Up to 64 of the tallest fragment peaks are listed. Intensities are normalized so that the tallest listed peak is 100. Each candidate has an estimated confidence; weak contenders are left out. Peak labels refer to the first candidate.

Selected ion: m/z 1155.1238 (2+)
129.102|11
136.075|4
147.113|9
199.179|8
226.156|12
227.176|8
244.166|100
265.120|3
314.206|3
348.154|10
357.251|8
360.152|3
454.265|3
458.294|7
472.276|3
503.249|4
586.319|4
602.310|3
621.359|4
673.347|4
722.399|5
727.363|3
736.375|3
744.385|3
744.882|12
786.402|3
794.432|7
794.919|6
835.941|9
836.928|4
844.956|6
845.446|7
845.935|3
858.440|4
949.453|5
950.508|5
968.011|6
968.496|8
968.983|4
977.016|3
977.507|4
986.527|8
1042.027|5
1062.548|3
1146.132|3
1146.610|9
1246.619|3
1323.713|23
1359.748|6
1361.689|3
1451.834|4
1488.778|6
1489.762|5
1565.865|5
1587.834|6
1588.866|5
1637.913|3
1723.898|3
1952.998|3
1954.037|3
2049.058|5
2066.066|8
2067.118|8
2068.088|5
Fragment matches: 129.10 is y(1)-H2O, 136.08 is imm. Y, 147.11 is y(1), 199.18 is a(2), 226.16 is y(2)-H2O, 227.18 is b(2), 244.17 is y(2), 265.12 is internal TY, 314.21 is b(3), 357.25 is y(3), 360.15 is internal SSAN, 454.27 is b(5)-H2O, 458.29 is y(4), 472.28 is b(5), 503.25 is internal PYIE, 586.32 is b(6), 621.36 is y(5), 673.35 is b(7), 722.40 is y(6), 727.36 is b(8)-NH3, 736.38 is b(14)-NH3(2+), 744.39 is b(8), 744.88 is b(14)(2+), 794.43 is b(15)(2+), 835.94 is b(16)-H2O(2+), 844.96 is b(16)(2+), 858.44 is b(9), 950.51 is y(8), 968.01 is b(18)-H2O(2+), 968.50 is b(18)-NH3(2+), 977.02 is b(18)(2+), 986.53 is b(10), 1042.03 is y(19)(2+), 1146.13 is parent-H2O(2+), 1146.61 is parent-NH3(2+), 1246.62 is b(12), 1323.71 is y(11), 1359.75 is b(13), 1451.83 is y(12), 1488.78 is b(14), 1565.87 is y(13), 1587.83 is b(15), 1723.90 is y(15), 1953.00 is b(18), 2049.06 is b(19)-NH3, 2066.07 is b(19)
What it could be:
* LISSANSANKPYIEVTYTIPK - confident
Monoisotopic mass: 2308.2315 Da
Precursor neutral mass: 2308.233 Da
Residues whose order the peaks leave open: S4-A5, P11-Y12

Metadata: The sample was taken from Bacillus subtilis. Recorded for this sample: strain: NCIB3610. Enzyme used for proteolysis: trypsin. Measurements were performed with Q Exactive as the instrument.